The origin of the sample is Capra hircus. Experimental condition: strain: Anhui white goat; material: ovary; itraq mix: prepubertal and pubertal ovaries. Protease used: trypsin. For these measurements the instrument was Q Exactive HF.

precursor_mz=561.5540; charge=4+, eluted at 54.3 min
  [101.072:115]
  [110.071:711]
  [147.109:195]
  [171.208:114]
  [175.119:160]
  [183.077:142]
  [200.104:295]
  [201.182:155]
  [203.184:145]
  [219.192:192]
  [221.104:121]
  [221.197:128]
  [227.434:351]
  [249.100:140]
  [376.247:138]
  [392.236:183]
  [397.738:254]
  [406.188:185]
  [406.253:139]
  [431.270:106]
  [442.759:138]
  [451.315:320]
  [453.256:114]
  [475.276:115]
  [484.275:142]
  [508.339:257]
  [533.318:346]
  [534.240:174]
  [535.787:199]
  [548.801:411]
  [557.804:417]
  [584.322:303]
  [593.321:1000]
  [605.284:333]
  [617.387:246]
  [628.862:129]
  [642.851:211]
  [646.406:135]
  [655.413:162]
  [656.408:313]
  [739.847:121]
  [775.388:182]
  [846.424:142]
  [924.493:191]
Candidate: [iTRAQ8plex]-LDLHTTEAVIAGIAQAC[Carbamidomethyl]R
Reliability: 99%
Not ruled out: none close
Modified residues: an iTRAQ 8-plex tag on the N-terminus and carbamidomethylation on C17
Chemical formula: C89[13C]7H163N28[15N]O30S
Calculated monoisotopic mass: 2242.2047 Da
Matched intensity: 55%
Backbone bonds with an ion: 13 of 17
Residues whose order the peaks leave open: L1-D2, T6-E7, G12-I13, A16-C17
Annotated peaks: 593.321 (b8²⁺), 110.071 (Imm-H), 557.804 (b7²⁺), 548.801 (b7-H2O²⁺), 533.318 (b2), 605.284 (y5), 584.322 (b8-H2O²⁺), 200.104 (int AQ), 642.851 (b9²⁺), 406.188 (y3), 392.236 (b4²⁺), 775.388 (y7), 534.240 (y4), 175.119 (y1), 846.424 (y8), 484.275 (b6-H2O²⁺), 442.759 (b5²⁺), 646.406 (b3), 101.072 (Imm-Q)